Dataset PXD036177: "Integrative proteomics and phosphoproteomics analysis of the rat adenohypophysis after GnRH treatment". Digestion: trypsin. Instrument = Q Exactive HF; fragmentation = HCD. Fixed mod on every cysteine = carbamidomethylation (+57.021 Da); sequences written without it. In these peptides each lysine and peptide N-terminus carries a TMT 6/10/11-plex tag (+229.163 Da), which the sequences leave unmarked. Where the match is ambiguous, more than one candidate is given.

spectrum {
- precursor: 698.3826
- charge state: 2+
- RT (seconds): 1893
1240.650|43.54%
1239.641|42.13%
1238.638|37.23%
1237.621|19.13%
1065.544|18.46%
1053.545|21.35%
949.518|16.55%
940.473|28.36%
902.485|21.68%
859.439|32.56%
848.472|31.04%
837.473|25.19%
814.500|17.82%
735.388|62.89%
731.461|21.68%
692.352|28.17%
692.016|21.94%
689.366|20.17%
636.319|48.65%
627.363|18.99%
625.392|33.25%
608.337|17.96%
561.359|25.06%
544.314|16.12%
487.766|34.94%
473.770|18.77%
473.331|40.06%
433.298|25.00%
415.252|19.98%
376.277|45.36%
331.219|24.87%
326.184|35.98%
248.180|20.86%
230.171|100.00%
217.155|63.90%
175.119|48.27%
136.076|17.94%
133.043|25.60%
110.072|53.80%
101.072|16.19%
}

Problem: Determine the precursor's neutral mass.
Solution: 1394.751 Da; that is (m/z − 1.00728) times 2.

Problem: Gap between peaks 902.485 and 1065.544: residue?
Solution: The step is 163.059; tyrosine (Y) has residue mass 163.063 and matches it.

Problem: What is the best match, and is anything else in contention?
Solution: TYFQGNLPAR
ID confidence: 0.99
Alternative assignments: nothing close

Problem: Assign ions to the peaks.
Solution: Imm-Q at 101.072 | Imm-Y at 136.076 | y1 at 175.119 | cleaved tag at 230.171 | y3-17 at 326.184 | b1 at 331.219 | y6 at 627.363 | parent-18(2+) at 689.366 | y8 at 902.485 | b6 at 940.473 | b7 at 1053.545 | y9 at 1065.544

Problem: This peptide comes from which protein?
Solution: 2-iminobutanoate/2-iminopropanoate deaminase (Rida, P52759), residues 98 to 107.